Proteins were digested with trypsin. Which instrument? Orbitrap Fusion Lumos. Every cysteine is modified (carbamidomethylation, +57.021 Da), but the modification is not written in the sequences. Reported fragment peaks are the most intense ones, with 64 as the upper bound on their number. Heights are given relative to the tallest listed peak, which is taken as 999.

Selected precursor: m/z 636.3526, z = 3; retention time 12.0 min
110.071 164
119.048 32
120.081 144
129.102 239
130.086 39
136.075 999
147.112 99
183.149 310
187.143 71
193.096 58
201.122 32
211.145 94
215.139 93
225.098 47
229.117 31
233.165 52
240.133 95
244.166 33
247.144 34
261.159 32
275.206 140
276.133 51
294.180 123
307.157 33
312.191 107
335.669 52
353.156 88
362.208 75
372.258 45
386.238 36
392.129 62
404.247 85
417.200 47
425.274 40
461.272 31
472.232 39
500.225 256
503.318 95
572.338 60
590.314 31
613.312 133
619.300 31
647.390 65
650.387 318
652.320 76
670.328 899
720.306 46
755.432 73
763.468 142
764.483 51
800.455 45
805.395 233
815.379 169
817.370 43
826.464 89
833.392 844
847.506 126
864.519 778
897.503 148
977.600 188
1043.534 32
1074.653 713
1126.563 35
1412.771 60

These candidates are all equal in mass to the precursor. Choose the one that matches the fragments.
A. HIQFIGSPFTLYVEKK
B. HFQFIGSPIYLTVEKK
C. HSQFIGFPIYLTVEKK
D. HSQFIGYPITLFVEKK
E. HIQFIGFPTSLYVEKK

Answer: D
Ion types: b and y; matched: 4 for A, 4 for B, 11 for C, 19 for D and 4 for E.

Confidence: 0.99
Explained peaks: 147.11: y1, 275.21: y2, 404.25: y3, 503.32: y4, 650.39: y5, 763.47: y6, 864.52: y7, 977.60: y8, 1074.65: y9, 225.10: b2, 353.16: b3, 500.23: b4, 613.31: b5, 307.16: b5++, 670.33: b6, 335.67: b6++, 833.39: b7, 417.20: b7++, 1043.53: b9, 129.10: y1-H2O, 130.09: y1-NH3, 386.24: y3-H2O, 652.32: b6-H2O, 815.38: b7-H2O, 1126.56: b10-H2O, 472.23: a4, 805.40: a7, 183.15: PI-CO internal, 187.14: IT-CO internal, 201.12: VE-CO internal, 211.15: PI internal, 215.14: IT internal, 229.12: VE internal, 233.17: FI-CO internal, 247.14: FV internal, 261.16: FI internal, 276.13: QF internal, 294.18: PIT-H2O internal, 312.19: PIT internal, 362.21: TLF internal, 425.27: PITL internal, 461.27: TLFV internal, 110.07: immonium H, 120.08: immonium F, 136.08: immonium Y